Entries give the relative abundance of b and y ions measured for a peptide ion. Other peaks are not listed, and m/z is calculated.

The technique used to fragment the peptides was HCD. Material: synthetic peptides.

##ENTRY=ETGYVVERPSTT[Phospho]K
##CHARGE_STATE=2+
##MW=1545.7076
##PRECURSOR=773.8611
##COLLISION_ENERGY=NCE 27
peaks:
147.113  0.36 y1, 288.119  0.40 b3, 328.127  0.12 y2, 451.182  0.55 b4, 550.251  0.51 b5
613.259  0.49 y5, 630.305  0.17 y10²⁺, 658.816  0.84 y11²⁺, 709.340  0.56 y12²⁺, 769.360  0.44 y6
778.362  0.17 b7, 898.403  0.38 y7, 934.463  0.67 b8, 997.471  1.00 y8, 1096.540  0.70 y9
1219.595  0.57 b11, 1316.625  0.24 y11
//

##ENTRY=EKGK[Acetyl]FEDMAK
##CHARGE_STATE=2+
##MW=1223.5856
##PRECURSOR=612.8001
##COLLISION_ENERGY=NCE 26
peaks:
147.113  0.25 y1, 218.150  0.15 y2, 258.145  0.07 b2, 315.166  0.04 b3, 349.190  0.29 y3
464.217  0.15 y4, 485.272  0.06 b4, 504.229  0.01 b8²⁺, 548.279  0.33 y9²⁺, 593.260  0.16 y5
632.340  0.03 b5, 740.328  0.44 y6, 761.383  0.03 b6, 876.410  0.15 b7, 910.434  0.09 y7
967.455  1.00 y8, 1007.450  0.05 b8, 1078.487  0.11 b9
//

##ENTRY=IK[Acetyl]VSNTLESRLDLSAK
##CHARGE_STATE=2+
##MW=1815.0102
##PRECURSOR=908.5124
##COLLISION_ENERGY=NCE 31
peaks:
147.113  0.14 y1, 218.150  0.17 y2, 284.197  1.00 b2, 305.182  0.12 y3, 383.265  0.23 b3
418.266  0.21 y4, 685.388  0.05 b6, 717.383  0.04 y13²⁺, 766.918  0.20 y14²⁺, 851.970  0.26 y15²⁺
889.510  0.17 y8, 1018.553  0.13 y9, 1131.637  0.17 y10, 1232.684  0.19 y11, 1346.727  0.15 y12
1398.759  0.26 b12, 1433.759  0.53 y13, 1511.843  0.06 b13, 1532.828  0.58 y14
//

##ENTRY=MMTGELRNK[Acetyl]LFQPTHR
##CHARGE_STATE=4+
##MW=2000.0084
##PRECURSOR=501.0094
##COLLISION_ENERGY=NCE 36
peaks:
175.119  0.29 y1, 255.643  0.12 y4²⁺, 263.088  0.10 b2, 312.178  0.08 y2, 364.136  0.02 b3
413.226  0.13 y3, 467.218  0.01 b8²⁺, 510.278  1.00 y4, 552.270  0.04 b9²⁺, 638.337  0.14 y5
669.873  0.03 y10²⁺, 726.415  0.14 y11²⁺, 785.405  0.23 y6, 790.936  0.06 y12²⁺, 819.447  0.25 y13²⁺
869.971  0.18 y14²⁺, 898.489  0.04 y7, 933.428  0.01 b8, 1068.595  0.01 y8, 1103.534  0.03 b9
//

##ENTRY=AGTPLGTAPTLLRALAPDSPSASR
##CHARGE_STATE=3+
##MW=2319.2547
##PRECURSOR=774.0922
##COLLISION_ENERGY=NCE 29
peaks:
230.114  0.08 b3, 327.166  0.01 b4, 408.696  0.04 y8²⁺, 440.250  0.08 b5, 497.272  0.02 b6
517.273  0.02 y5, 598.320  0.01 b7, 604.305  0.24 y6, 614.326  0.01 y12²⁺, 669.357  0.02 b8
670.868  0.02 y13²⁺, 816.385  0.10 y8, 826.460  0.62 y16²⁺, 861.979  0.26 y17²⁺, 887.422  0.05 y9
912.502  0.22 y18²⁺, 941.013  1.00 y19²⁺, 997.555  0.30 y20²⁺, 1046.081  0.28 y21²⁺
//

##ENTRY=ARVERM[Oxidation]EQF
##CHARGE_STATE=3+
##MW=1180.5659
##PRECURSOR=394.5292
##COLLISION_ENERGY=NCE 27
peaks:
166.086  0.41 y1, 228.146  0.09 b2, 228.632  0.02 b4²⁺, 306.682  0.17 b5²⁺, 327.214  0.04 b3
380.200  0.34 b6²⁺, 444.721  1.00 b7²⁺, 456.257  0.04 b4, 508.751  0.87 b8²⁺
//

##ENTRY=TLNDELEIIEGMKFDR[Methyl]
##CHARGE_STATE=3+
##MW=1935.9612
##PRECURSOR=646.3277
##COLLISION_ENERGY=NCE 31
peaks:
189.135  0.15 y1, 215.139  0.48 b2, 304.162  0.03 y2, 448.718  0.05 y7²⁺, 451.230  0.05 y3
505.260  0.15 y8²⁺, 561.802  0.17 y9²⁺, 579.325  0.04 y4, 626.324  0.28 y10²⁺, 682.866  0.27 y11²⁺
710.365  0.03 y5, 747.387  0.22 y12²⁺, 767.387  0.37 y6, 804.901  0.34 y13²⁺, 861.922  1.00 y14²⁺
896.429  0.43 y7, 1009.514  0.54 y8, 1122.598  0.25 y9, 1251.640  0.21 y10, 1364.724  0.05 y11
//

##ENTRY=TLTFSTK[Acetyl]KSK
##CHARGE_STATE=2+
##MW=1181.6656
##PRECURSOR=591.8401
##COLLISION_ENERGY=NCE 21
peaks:
147.113  0.07 y1, 215.139  0.35 b2, 234.145  0.04 y2, 316.187  0.17 b3, 434.250  0.04 y7²⁺
484.774  1.00 y8²⁺, 532.345  0.04 y4, 541.316  0.05 y9²⁺, 633.393  0.09 y5, 720.425  0.27 y6
867.493  0.32 y7, 968.541  0.71 y8, 1036.567  0.03 b9
//

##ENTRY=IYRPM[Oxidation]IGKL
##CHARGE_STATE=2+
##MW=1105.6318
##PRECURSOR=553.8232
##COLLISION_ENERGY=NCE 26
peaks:
260.197  0.29 y2, 317.218  0.29 y3, 339.176  0.14 b5²⁺, 424.228  0.07 b7²⁺, 430.302  0.07 y4
433.256  0.50 b3, 488.276  0.14 b8²⁺, 497.281  0.43 y8²⁺, 674.391  0.21 y6, 677.344  0.50 b5
790.428  0.64 b6, 847.449  1.00 b7, 975.544  0.07 b8
//

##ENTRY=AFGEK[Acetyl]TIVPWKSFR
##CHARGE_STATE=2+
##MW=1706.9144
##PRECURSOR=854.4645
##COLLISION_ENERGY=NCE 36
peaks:
175.119  0.10 y1, 219.113  0.13 b2, 276.134  0.10 b3, 322.187  0.02 y2, 405.177  0.02 b4
409.219  0.09 y3, 537.314  0.06 y4, 723.394  0.02 y5, 820.446  1.00 y6, 919.515  0.41 y7
1032.599  0.33 y8, 1133.647  0.44 y9, 1303.752  0.16 y10, 1489.816  0.07 y12
//